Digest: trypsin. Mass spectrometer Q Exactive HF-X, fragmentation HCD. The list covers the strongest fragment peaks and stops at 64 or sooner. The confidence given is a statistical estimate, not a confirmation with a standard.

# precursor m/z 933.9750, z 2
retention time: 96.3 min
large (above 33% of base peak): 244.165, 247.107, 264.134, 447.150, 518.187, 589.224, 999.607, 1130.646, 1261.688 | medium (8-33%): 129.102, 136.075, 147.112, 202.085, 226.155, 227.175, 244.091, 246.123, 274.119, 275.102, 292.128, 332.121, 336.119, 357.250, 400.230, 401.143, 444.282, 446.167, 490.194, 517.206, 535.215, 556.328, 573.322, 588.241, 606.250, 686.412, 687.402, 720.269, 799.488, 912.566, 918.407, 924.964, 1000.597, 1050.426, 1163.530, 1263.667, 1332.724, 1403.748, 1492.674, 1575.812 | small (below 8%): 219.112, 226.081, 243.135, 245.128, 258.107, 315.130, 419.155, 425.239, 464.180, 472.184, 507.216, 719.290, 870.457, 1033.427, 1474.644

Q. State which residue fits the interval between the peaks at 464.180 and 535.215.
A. A residue mass of 71.037, that of alanine (A), matches the observed gap of 71.035.

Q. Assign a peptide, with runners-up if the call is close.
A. QYGDAAMMSLILESLPK
Posterior probability: 0.99
Not ruled out: none close

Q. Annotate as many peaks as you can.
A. y1-H2O (129.10) | immonium Y (136.08) | y1 (147.11) | y2-H2O (226.16) | internal LI (227.18) | internal LE (243.14) | internal GDA (244.09) | y2 (244.17) | internal DAA (258.11) | a2 (264.13) | b2-H2O (274.12) | b2-NH3 (275.10) | b2 (292.13) | internal GDAA (315.13) | b3-NH3 (332.12) | internal YGD (336.12) | y3 (357.25) | y4 (444.28) | b4-H2O (446.17) | b4-NH3 (447.15) | b4 (464.18) | a5 (507.22) | b5-H2O (517.21) | b5-NH3 (518.19) | b5 (535.22) | y5 (573.32) | b6-H2O (588.24) | b6-NH3 (589.22) | b6 (606.25) | y6 (686.41) | b7-H2O (719.29) | b7-NH3 (720.27) | y7 (799.49) | y8 (912.57) | p-H2O²⁺ (924.96) | y9 (999.61) | b10-H2O (1050.43) | y10 (1130.65) | b11-H2O (1163.53) | y11 (1261.69) | y12 (1332.72) | y13 (1403.75) | b14-H2O (1492.67) | y15 (1575.81)